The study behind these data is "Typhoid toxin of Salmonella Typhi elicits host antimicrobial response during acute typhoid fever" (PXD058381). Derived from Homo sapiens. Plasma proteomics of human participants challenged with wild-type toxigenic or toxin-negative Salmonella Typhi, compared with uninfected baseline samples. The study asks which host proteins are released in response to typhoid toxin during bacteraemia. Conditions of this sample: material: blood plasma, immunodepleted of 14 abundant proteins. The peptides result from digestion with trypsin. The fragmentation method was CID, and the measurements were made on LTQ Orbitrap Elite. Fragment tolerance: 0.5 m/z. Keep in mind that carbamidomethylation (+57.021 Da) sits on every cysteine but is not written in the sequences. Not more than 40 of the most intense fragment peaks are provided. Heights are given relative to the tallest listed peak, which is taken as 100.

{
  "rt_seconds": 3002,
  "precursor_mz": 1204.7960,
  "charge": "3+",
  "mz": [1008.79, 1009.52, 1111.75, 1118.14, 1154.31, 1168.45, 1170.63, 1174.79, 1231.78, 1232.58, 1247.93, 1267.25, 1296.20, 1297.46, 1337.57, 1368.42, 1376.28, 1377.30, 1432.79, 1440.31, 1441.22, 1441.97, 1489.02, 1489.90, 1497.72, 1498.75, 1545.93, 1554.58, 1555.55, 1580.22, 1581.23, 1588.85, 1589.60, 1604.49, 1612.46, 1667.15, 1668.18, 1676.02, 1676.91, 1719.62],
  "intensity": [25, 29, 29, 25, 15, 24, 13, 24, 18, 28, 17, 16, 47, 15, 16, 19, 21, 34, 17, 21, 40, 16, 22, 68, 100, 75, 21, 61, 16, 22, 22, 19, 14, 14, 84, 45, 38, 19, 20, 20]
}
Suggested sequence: TCQDINECETTNECREDEMCWN[Deamidated]YHGGFR
Probability correct: 15%
Other contenders: TCQDIN[Deamidated]ECETTNECREDEMCWNYHGGFR 10%; TCQDINECETTN[Deamidated]ECREDEMCWNYHGGFR 10%; something unlisted 65%
Observed mass: 3611.366 Da
Marked peaks, assuming the first:
- 1612.46: y25²⁺
- 1554.58: y24²⁺
- 1441.22: y22²⁺
- 1009.52: y15²⁺
- 1118.14: y26³⁺
- 1580.22: b24-H2O²⁺
- 1719.62: b27²⁺
- 1676.02: y26²⁺